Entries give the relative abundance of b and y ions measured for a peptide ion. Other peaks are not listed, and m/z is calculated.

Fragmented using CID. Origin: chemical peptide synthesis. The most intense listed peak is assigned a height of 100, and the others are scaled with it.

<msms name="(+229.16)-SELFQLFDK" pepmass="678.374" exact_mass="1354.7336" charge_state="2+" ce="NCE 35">
<mz_array>262.140 317.202 399.213 409.208 446.245 520.277 522.292 559.329 650.351 706.397 797.419 834.456 910.503 947.540 1039.546 1094.608 1209.635</mz_array>
<intensity_array>16 3 1 31 17 2 28 51 100 33 5 92 6 72 2 37 39</intensity_array>
<ann>"y2" "b1" "y6^2" "y3" "b2" "y8^2" "y4" "b3" "y5" "b4" "y6" "b5" "y7" "b6" "y8" "b7" "b8"</ann>
</msms>

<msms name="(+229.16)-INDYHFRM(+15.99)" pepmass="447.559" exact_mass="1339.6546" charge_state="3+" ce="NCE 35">
<mz_array>166.053 303.644 322.154 385.176 436.727 457.297 469.223 572.324 588.312 606.282 735.387</mz_array>
<intensity_array>5 23 3 100 11 2 26 95 16 10 15</intensity_array>
<ann>"y1" "y4^2" "y2" "y5^2" "b5^2" "b2" "y3" "b3" "b7^2" "y4" "b4"</ann>
</msms>

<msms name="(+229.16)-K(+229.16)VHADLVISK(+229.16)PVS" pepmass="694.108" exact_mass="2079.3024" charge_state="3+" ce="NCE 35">
<mz_array>294.218 302.171 330.218 343.752 412.281 447.800 479.810 505.313 536.352 561.855 587.428 593.866 611.390 629.384 659.429 667.932 686.497 711.448 746.461 747.448 823.555 859.545 890.077 894.593 938.603 958.613 1009.620 1071.698 1186.724 1221.772 1257.762</mz_array>
<intensity_array>2 2 2 2 8 6 1 79 5 30 30 100 58 3 43 21 3 6 20 7 1 24 11 1 1 9 1 12 3 1 2</intensity_array>
<ann>"b1^2" "y3" "y4^2" "b2^2" "b3^2" "b4^2" "y7^2" "b5^2" "y8^2" "b6^2" "b1" "y9^2" "b7^2" "y10^2" "y4" "b8^2" "b2" "b9^2" "y5" "y12^2" "b3" "y6" "b10^2" "b4" "b11^2" "y7" "b5" "y8" "y9" "b7" "y10"</ann>
</msms>

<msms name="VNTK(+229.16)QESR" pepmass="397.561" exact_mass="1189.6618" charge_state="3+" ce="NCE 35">
<mz_array>131.579 175.119 214.119 260.130 262.151 315.166 336.716 391.194 400.745 438.759 465.266 489.283 508.782 519.252 546.304 672.424</mz_array>
<intensity_array>1 4 5 1 3 4 4 100 1 6 1 17 6 5 8 1</intensity_array>
<ann>"y2^2" "y1" "b2" "y4^2" "y2" "b3" "b4^2" "y3" "b5^2" "y5^2" "b6^2" "y6^2" "b7^2" "y4" "y7^2" "b4"</ann>
</msms>

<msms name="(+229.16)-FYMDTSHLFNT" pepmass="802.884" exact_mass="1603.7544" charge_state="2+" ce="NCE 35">
<mz_array>359.680 377.239 381.177 494.261 533.237 540.302 556.258 612.800 614.769 631.320 671.342 686.334 718.352 743.355 786.369 819.400 887.417 974.449 1065.467 1111.508 1224.592 1228.530 1371.661</mz_array>
<intensity_array>4 1 1 2 3 24 79 100 3 4 84 84 2 72 28 7 7 28 1 14 10 1 1</intensity_array>
<ann>"y6^2" "b1" "y3" "y4" "y9^2" "b2" "b7^2" "b8^2" "y10^2" "y5" "b3" "b9^2" "y6" "b10^2" "b4" "y7" "b5" "b6" "y9" "b7" "b8" "y10" "b9"</ann>
</msms>

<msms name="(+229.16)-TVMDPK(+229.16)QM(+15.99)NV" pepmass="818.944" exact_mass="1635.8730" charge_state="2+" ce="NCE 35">
<mz_array>331.218 430.286 561.327 565.836 604.304 629.865 676.354 703.383 760.404 773.406 961.534 1076.561 1130.664 1207.601 1306.670</mz_array>
<intensity_array>4 5 5 3 1 7 100 3 11 1 59 4 1 3 3</intensity_array>
<ann>"b1" "b2" "b3" "b6^2" "y8^2" "b7^2" "b4" "b8^2" "b9^2" "b5" "y6" "y7" "b6" "y8" "y9"</ann>
</msms>

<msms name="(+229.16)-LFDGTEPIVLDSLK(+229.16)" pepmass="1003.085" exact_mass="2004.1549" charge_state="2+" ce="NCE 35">
<mz_array>343.254 376.276 489.360 490.323 576.392 605.350 662.371 691.419 763.419 804.503 892.461 903.571 1102.598 1113.708 1201.667 1242.751 1314.751 1343.798 1400.820 1429.778 1515.847 1516.810 1629.894 1662.915</mz_array>
<intensity_array>5 13 6 6 100 60 3 29 8 13 44 9 11 30 15 3 18 2 31 56 3 4 2 4</intensity_array>
<ann>"b1" "y1" "y2" "b2" "y3" "b3" "b4" "y4" "b5" "y5" "b6" "y6" "b8" "y8" "b9" "y9" "b10" "y10" "y11" "b11" "y12" "b12" "b13" "y13"</ann>
</msms>